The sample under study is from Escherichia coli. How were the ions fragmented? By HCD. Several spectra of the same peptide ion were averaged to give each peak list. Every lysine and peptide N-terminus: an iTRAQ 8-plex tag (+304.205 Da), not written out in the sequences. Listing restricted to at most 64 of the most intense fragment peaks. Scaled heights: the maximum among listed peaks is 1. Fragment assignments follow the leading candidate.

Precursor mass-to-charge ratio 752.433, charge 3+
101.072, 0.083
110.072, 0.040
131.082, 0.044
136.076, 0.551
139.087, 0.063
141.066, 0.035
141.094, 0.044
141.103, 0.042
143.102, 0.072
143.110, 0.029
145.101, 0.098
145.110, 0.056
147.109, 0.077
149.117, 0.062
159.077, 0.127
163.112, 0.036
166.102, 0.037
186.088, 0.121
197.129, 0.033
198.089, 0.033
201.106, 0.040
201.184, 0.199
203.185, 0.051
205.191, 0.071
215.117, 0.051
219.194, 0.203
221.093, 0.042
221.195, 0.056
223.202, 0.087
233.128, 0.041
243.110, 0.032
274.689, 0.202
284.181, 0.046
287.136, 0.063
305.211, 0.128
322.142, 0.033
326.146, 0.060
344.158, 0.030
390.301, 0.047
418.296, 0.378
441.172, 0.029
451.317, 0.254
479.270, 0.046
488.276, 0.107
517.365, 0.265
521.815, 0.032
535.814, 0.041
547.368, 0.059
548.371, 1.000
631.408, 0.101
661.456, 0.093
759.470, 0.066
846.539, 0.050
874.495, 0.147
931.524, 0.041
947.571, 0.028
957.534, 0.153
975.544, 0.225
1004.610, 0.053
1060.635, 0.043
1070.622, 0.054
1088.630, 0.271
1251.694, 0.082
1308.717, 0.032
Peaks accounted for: 451.317 is y1, 548.371 is y2, 274.689 is y2++, 661.456 is y3, 846.539 is y5, 947.571 is y6, 1004.610 is y7, 418.296 is b1, 517.365 is b2, 631.408 is b3, 759.470 is b4, 874.495 is b5, 975.544 is b6, 1088.630 is b7, 1251.694 is b8, 1308.717 is b9, 957.534 is b6-H2O, 1070.622 is b7-H2O, 390.301 is a1, 1060.635 is a7, 131.082 is GT-CO internal, 141.066 is GT-H2O internal, 159.077 is GT internal, 186.088 is GQ internal, 215.117 is NQ-CO internal, 221.093 is YG internal, 243.110 is NQ internal, 287.136 is TGQ internal, 322.142 is YGT internal, 344.158 is GTGQ internal, 101.072 is immonium Q, 136.076 is immonium Y, 305.211 is cleaved tag
Match: LVNQDTLYGTGQLPK, probability 0.99
Formula: C87[13C]14H167N25[15N]2O30; Theoretical neutral mass: 2254.2783 Da; Taxon: Escherichia coli; Residues whose order the peaks leave open: G11-Q12